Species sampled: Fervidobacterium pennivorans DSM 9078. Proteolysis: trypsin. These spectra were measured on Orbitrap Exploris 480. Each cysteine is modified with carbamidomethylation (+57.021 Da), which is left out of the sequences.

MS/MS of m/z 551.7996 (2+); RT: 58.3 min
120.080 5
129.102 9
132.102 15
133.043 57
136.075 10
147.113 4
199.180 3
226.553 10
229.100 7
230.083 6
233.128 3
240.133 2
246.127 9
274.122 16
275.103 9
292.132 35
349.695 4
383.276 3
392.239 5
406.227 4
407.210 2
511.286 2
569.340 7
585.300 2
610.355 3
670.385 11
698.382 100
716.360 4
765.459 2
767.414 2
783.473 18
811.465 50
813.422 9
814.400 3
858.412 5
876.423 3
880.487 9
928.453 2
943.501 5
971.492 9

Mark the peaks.
b(6) (698.382), imm C(cam) (133.043), b(7) (811.465), y(2) (292.132), a(7) (783.473), y(2)-H2O (274.122), y(1) (132.102), a(6) (670.385), b(8) (971.492), b(5) (569.340), y(7)-H2O (858.412), a(8) (943.501), b(6)^2 (349.695), a(2) (199.180), y(7) (876.423), b(3) (383.276)

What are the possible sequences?
LIRGEEICL (99%)